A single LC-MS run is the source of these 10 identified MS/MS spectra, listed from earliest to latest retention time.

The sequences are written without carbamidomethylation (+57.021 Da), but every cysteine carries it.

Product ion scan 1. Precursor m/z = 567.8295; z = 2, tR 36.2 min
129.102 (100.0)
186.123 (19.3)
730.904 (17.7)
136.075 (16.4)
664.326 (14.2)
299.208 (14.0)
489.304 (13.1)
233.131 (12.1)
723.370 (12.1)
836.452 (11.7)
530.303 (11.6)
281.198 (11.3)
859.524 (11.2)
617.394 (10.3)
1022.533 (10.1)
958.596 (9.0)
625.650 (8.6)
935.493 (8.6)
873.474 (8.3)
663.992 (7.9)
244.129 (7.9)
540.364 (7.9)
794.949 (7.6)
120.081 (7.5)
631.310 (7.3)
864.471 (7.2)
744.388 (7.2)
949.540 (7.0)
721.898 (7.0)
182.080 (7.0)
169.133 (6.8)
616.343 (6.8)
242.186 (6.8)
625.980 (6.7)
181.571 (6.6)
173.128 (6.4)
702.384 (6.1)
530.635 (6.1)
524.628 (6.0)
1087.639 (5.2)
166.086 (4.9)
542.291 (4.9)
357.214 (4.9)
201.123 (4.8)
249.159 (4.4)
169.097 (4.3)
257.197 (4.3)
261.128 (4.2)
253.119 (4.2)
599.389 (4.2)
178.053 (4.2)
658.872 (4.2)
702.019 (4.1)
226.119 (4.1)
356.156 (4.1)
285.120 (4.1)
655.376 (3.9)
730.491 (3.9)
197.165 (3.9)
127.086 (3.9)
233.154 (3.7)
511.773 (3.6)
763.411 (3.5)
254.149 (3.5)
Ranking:
1. GKLLDKVQAY | 99%
Modified residues: none
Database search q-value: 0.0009
Ion assignments:
y1	182.080
y2	253.119
y6	723.370
y7	836.452
y8	949.540
b2	186.123
b3	299.208
b2-NH3	169.097
b3-H2O	281.198
int LDK	357.214
imm Y	136.075
Probably co-isolated: IKGSGTAEVELKKGATL [z=3] - b2 242.186, y5 489.304, y6 617.394, b8 744.388, y8 859.524, y9 958.596, y10 1087.639

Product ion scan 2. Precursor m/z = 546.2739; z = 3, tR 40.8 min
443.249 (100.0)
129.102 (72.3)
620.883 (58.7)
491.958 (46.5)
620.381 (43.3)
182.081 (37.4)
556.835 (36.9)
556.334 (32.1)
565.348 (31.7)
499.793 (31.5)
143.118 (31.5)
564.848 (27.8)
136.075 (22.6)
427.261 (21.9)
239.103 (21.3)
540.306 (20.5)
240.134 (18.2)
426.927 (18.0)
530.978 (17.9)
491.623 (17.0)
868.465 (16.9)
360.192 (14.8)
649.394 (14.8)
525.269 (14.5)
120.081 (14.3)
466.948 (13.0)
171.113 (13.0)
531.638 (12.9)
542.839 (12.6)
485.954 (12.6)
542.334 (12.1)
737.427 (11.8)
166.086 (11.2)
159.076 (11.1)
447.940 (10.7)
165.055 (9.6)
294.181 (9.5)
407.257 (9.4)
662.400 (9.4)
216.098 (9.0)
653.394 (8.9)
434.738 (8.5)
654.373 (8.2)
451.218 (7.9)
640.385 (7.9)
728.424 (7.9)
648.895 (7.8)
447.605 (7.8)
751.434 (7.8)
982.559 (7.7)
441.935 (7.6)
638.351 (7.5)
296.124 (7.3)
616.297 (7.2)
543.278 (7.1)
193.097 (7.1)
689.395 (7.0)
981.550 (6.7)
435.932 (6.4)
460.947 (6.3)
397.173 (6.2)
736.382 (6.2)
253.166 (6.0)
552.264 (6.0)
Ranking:
1. GLEKDDKDAIEEKF | 90%
Modified residues: none
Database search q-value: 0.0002
Ion assignments:
y1	166.086
y2	294.181
y4	552.264
y6	736.382
b2	171.113
b5	543.278
b8 2+	451.218
b5-H2O	525.269
a2	143.118
imm F	120.081
Probably co-isolated: IRGRTSVDIIKTGGY [z=3] - y1 182.081, y2 239.103, y3 296.124, y4 397.173, y6 638.351, y7 751.434

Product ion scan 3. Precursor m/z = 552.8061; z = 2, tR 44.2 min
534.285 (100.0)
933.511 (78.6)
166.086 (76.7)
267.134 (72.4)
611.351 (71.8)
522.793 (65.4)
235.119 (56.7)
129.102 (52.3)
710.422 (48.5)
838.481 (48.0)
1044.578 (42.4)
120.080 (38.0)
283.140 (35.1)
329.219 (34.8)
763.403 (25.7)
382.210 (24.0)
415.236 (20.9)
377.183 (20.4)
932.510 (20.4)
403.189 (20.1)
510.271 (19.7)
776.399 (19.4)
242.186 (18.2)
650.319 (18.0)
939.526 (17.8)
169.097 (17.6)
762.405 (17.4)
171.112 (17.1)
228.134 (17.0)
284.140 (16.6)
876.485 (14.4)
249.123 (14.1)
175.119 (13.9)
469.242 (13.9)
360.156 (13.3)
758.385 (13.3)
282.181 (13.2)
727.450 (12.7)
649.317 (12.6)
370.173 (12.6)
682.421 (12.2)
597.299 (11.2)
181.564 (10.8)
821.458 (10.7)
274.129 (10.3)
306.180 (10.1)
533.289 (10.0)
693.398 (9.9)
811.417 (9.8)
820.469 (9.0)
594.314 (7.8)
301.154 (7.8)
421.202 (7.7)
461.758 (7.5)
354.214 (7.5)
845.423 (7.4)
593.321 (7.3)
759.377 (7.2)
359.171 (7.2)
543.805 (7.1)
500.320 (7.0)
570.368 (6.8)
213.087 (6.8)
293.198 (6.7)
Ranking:
1. KLSPGQVQTF | 99%
Modified residues: none
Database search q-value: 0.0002
Ion assignments:
y1	166.086
y2	267.134
y7	776.399
b2	242.186
b3	329.219
b6	611.351
b6 2+	306.180
b7	710.422
b8	838.481
b9	939.526
y2-H2O	249.123
y3-H2O	377.183
y7-H2O	758.385
y7-NH3	759.377
y8-H2O	845.423
b7-NH3	693.398
b8-H2O	820.469
b8-NH3	821.458
b9-NH3 2+	461.758
a7	682.421
prec-H2O 2+	543.805
int PGQ	283.140
int SPGQ	370.173
int PGQV	382.210
int PGQVQ	510.271
imm F	120.080

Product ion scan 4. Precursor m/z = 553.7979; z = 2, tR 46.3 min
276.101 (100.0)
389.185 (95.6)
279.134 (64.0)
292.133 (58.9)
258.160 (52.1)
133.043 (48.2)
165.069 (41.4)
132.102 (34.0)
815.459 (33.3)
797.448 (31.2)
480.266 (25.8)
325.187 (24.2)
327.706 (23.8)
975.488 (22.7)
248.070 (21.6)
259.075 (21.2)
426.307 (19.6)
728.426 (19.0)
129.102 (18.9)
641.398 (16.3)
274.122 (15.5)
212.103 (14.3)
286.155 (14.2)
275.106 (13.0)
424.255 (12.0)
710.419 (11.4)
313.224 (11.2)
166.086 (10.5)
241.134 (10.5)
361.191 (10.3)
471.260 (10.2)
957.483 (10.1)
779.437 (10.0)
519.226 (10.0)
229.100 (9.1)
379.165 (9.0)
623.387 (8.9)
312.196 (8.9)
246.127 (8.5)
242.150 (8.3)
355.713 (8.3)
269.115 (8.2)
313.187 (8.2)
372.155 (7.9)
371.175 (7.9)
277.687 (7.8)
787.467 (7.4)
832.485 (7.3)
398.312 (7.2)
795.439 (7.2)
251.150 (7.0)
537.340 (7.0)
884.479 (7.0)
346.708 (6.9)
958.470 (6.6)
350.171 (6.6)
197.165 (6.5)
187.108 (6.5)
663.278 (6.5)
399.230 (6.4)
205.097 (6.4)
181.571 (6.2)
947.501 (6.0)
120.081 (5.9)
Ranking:
1. KLALQSSSCL | 99%
Modified residues: only the fixed ones
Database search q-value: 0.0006
Ion assignments:
y1	132.102
y2	292.133
y3	379.165
b3	313.224
b4	426.307
b5 2+	277.687
b6	641.398
b7	728.426
b8	815.459
b9	975.488
y2-H2O	274.122
y6-H2O	663.278
b5-NH3	537.340
b6-H2O	623.387
b6-H2O 2+	312.196
b7-H2O	710.419
b7-H2O 2+	355.713
b8-H2O	797.448
b8-H2O 2+	399.230
b9-H2O	957.483
b9-NH3	958.470
a4	398.312
a8	787.467
a9	947.501
int ALQ	313.187
imm C(cam)	133.043

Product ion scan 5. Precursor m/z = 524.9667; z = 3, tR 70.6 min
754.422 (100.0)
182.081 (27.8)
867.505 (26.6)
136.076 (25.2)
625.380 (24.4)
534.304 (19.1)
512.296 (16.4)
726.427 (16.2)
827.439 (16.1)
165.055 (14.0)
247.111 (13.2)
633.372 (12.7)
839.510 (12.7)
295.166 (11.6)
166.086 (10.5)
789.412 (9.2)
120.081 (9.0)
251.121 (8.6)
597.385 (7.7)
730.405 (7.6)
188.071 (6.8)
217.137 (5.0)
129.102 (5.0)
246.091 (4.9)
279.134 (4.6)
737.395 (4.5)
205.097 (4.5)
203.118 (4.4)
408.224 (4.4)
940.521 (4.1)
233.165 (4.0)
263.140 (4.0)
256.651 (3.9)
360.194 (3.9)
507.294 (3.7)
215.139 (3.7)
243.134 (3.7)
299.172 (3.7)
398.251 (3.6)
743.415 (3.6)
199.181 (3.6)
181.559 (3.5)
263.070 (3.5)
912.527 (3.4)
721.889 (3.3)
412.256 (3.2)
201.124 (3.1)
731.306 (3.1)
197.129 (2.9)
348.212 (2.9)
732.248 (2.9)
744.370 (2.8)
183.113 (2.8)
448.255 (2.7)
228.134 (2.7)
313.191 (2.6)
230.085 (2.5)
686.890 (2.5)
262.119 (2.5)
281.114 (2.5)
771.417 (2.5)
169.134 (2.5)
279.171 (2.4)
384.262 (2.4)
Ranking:
1. LSARIDGNLVVRPY | 99%
Modified residues: none
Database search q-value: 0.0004
Ion assignments:
y1	182.081
y2	279.134
y4	534.304
y5	633.372
y12 2+	686.890
y13 2+	730.405
b2	201.124
b8	827.439
b9	940.521
y13-NH3 2+	721.889
b2-H2O	183.113
a9	912.527
imm Y	136.076

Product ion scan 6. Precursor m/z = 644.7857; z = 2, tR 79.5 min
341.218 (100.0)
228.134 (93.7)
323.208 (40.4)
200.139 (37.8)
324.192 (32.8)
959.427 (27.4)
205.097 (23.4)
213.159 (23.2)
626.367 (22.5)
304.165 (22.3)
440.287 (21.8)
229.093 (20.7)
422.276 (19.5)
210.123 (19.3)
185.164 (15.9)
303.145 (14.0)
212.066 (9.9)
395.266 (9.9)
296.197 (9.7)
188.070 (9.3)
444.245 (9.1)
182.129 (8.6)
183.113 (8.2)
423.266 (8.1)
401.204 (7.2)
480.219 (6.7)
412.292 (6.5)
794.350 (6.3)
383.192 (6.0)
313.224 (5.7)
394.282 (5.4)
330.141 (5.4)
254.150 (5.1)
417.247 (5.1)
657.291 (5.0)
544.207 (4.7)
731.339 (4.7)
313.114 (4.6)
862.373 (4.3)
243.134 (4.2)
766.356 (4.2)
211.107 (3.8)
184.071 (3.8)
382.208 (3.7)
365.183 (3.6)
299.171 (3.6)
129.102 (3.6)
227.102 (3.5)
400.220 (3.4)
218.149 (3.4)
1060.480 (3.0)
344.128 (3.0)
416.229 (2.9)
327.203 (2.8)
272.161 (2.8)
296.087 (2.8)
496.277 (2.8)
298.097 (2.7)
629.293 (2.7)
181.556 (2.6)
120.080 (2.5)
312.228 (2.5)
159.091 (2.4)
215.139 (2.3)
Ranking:
1. NNTPMDEALHF | 90%
Modified residues: none
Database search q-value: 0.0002
Ion assignments:
y2	303.145
y3	416.229
y6	731.339
y7	862.373
y8	959.427
y8 2+	480.219
y9	1060.480
b2	229.093
b3	330.141
b2-NH3	212.066
b3-NH3	313.114
imm F	120.080

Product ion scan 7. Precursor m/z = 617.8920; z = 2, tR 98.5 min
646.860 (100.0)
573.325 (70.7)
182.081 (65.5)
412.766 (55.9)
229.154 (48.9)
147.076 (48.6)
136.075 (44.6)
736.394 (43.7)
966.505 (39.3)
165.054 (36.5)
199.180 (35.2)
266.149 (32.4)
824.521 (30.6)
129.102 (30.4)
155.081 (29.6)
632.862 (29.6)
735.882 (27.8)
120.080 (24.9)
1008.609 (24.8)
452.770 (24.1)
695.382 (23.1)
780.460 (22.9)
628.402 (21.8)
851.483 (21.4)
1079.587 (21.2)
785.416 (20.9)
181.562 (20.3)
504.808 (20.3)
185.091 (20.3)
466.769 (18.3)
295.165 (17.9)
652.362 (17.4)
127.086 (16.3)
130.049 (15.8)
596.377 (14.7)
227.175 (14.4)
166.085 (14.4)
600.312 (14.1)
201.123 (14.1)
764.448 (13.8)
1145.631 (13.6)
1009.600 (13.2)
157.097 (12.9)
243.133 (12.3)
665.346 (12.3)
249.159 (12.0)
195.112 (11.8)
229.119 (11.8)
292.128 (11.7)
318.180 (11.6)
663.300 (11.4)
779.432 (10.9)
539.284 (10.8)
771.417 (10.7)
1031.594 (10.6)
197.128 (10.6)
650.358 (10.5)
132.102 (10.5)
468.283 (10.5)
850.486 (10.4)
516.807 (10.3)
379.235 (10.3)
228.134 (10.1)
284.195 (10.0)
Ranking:
1. LLPSPVSALKPL | 90%
Modified residues: none
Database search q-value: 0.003
Ion assignments:
y1	132.102
y2	229.154
y6	628.402
y8	824.521
y8 2+	412.766
y10	1008.609
y10 2+	504.808
b2	227.175
a2	199.180

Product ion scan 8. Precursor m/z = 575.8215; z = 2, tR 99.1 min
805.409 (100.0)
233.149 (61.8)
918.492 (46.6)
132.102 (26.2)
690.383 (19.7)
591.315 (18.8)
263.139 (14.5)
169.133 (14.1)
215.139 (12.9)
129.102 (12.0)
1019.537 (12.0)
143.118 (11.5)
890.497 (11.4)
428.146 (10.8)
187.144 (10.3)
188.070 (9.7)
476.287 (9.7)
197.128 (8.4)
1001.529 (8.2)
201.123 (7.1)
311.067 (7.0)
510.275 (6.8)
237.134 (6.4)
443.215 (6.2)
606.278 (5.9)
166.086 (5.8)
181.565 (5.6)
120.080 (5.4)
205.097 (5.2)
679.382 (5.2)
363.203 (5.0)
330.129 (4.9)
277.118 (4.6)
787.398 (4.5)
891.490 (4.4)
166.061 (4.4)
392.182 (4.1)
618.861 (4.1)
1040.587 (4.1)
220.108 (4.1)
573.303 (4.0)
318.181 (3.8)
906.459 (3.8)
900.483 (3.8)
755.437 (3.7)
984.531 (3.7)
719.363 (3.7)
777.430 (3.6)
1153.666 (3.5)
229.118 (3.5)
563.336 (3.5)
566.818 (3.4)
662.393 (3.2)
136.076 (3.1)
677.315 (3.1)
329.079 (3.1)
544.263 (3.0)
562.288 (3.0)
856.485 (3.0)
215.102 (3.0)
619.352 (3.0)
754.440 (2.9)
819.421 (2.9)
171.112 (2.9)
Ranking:
1. KAYLDVDITL | 99%
Modified residues: none
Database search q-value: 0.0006
Ion assignments:
y1	132.102
y2	233.149
b3	363.203
b4	476.287
b5	591.315
b6	690.383
b7	805.409
b8	918.492
b9	1019.537
b9 2+	510.275
y2-H2O	215.139
b5-H2O	573.303
b7-H2O	787.398
b8-H2O	900.483
b9-H2O	1001.529
a8	890.497
prec-H2O 2+	566.818
int LD-CO	201.123
int DV	215.102
int LD	229.118
int DVD	330.129
int YLD	392.182
int LDVD	443.215
imm Y	136.076

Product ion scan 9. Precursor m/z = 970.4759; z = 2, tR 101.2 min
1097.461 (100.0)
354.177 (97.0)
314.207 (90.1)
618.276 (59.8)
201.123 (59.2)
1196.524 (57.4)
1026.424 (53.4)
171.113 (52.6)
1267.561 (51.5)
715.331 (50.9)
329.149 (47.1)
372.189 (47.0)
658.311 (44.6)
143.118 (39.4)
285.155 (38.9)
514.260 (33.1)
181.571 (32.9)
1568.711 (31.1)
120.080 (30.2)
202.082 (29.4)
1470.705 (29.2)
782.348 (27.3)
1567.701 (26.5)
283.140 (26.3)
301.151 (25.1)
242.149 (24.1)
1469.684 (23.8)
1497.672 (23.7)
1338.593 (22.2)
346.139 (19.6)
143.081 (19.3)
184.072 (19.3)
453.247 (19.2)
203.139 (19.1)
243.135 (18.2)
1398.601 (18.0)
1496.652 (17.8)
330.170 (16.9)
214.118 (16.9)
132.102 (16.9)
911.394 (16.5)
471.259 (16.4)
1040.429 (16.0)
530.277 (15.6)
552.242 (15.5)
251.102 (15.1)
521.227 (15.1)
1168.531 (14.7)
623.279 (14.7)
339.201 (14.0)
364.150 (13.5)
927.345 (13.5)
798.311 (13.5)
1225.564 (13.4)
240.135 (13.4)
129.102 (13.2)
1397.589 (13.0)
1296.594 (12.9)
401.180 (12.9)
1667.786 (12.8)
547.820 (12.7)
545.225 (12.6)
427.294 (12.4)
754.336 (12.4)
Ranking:
1. AVNSVGLEDVMHEDAVAAL | 90%
Modified residues: none
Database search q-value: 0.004
Ion assignments:
y1	132.102
y2	203.139
y14	1469.684
b2	171.113
b3	285.155
b4	372.189
b5	471.259
b14	1496.652
b15	1567.701
b4-H2O	354.177
b5-H2O	453.247
a2	143.118
int AVA	242.149
int VNS-H2O	283.140
int VNS	301.151
b15 isotope	1568.711

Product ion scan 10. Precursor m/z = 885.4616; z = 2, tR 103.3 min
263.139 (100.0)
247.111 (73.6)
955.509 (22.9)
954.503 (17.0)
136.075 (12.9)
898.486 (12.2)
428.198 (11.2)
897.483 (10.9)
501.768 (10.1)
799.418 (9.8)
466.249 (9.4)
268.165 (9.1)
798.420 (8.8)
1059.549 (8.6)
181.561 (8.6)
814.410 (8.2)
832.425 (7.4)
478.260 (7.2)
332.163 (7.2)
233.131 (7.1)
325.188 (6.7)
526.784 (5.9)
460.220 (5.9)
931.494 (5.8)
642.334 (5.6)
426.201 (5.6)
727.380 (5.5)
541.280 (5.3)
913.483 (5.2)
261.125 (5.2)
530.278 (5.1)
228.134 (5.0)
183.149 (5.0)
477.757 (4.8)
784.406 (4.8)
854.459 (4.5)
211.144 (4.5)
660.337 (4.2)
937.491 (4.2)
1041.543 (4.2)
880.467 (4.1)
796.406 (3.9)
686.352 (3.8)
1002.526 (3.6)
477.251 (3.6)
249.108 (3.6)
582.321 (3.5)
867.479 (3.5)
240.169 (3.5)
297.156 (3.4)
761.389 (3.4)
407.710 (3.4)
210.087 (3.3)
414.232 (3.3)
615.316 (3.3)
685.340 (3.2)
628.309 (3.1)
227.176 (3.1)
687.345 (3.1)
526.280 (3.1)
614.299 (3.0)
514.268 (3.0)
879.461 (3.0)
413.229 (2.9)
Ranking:
1. M[Oxidation]IAQTVTAVAGVVSYPF | 99%
Modified residues: oxidation on M1
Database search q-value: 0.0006
Ion assignments:
y2	263.139
y3	426.201
b2	261.125
b3	332.163
b4	460.220
b6	660.337
b7	761.389
b8	832.425
b9	931.494
b10	1002.526
b11	1059.549
b3-CH4SO	268.165
b6-H2O	642.334
b8-H2O	814.410
b9-H2O	913.483
b11-H2O	1041.543
a2	233.131
int VAG	228.134
int IAQT	414.232
imm Y	136.075

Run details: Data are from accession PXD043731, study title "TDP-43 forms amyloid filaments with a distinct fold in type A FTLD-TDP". Taxonomy: Homo sapiens. The sample was digested using chymotrypsin. Note that the data were acquired on Orbitrap Eclipse with HCD fragmentation.